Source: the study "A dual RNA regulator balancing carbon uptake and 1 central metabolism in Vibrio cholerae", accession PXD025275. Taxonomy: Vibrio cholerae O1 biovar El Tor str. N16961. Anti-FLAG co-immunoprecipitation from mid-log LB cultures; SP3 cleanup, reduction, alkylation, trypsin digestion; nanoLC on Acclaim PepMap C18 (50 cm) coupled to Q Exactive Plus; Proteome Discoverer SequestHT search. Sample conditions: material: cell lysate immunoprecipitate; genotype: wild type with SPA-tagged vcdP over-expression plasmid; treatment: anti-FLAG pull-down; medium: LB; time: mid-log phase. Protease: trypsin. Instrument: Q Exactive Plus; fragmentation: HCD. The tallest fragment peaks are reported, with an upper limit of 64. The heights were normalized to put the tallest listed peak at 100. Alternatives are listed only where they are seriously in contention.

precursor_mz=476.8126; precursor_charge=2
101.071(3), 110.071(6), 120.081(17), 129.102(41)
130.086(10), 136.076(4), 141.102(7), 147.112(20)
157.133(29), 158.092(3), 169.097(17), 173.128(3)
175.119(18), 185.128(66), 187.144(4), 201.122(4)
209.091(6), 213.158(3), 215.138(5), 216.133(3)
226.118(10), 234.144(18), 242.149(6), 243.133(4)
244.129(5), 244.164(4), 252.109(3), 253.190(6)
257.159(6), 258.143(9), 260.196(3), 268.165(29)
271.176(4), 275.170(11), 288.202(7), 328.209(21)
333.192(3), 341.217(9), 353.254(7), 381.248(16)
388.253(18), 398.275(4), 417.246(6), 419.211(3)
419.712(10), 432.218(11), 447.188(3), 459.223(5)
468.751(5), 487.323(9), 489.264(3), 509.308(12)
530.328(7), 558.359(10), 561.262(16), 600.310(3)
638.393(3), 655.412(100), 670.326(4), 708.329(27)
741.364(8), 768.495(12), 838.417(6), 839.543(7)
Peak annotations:
101.071  Q immonium
129.102  y1-H2O
130.086  y1-NH3
141.102  internal-PA-CO
147.112  y1
157.133  a2
169.097  internal-PA
185.128  b2
213.158  internal-VL
242.149  internal-LQ
244.164  y4^2
257.159  y2-H2O
258.143  y2-NH3
268.165  internal-PAV
275.170  y2
328.209  y6^2
341.217  internal-VLQ
381.248  internal-IPAV
388.253  y3
487.323  y4
509.308  internal-PAVLQ
558.359  y5
655.412  y6
768.495  y7
Top candidate: IAIPAVLQK - confident, 99%
Mods: none
Formula: C45H81N11O11
Calculated mass: 951.6117 Da
Mass error: -1.1 ppm
Intensity explained: 63%
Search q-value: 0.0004
Source protein: Serine--tRNA ligase (serS, Q9KSZ6)
Residues: 418-426
Protein's organism: Vibrio cholerae
Residues the ladder does not order: I1-A2